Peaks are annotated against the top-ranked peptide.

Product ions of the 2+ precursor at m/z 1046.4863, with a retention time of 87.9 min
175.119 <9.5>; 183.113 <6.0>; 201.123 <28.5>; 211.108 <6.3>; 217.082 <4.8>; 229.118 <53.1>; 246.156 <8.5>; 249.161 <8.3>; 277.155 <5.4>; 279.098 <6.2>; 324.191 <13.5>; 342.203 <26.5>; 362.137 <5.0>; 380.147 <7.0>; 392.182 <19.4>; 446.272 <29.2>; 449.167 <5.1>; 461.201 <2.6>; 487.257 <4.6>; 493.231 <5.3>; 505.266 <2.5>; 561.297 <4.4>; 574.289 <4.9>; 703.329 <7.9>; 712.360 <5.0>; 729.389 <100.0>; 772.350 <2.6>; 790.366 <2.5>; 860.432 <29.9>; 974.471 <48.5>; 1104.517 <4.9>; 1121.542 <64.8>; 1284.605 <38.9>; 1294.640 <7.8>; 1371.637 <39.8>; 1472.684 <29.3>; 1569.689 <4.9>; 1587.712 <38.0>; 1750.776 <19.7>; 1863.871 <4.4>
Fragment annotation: y1 +R (175.12); y2 +A (246.16); y4 +SI (446.27); y5 +D (561.30); y7 +PA (729.39); y8 +M (860.43); y9 +N (974.47); y10 +F (1121.54); y11 +Y (1284.61); y12 +S (1371.64); y13 +T (1472.68); y14 +D (1587.71); y15 +Y (1750.78); y16 +L (1863.87); b2 +EV (229.12); b3 +L (342.20); b4 +Y (505.27); y7-17 (712.36); y10-17 (1104.52); y14-18 (1569.69); b2-18 (211.11); b3-18 (324.19); b4-18 (487.26); b6-18 (703.33); b7-18 (790.37); a2 (201.12); internal DT (217.08); internal LY-28 (249.16); internal LY (277.16); internal YD (279.10); internal YDT-18 (362.14); internal YDT (380.15); internal LYD (392.18); internal LYDT (493.23)
Interpretation: EVLYDTSYFNMPADSIAR
How sure: almost certain, 99%
PTMs: none; Chemical formula: C93H138N22O31S; Mass error: -1.8 ppm; Bond coverage: 14 of 17; Neutral mass: 2090.958 Da; Stretches of unproven order: E1-V2, P12-A13, S15-I16

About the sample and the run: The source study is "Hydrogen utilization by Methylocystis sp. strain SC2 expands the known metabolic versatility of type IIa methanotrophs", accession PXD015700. Taxonomy: Methylocystis hydrogenophila. Enzyme: trypsin. The spectra were recorded on Q Exactive.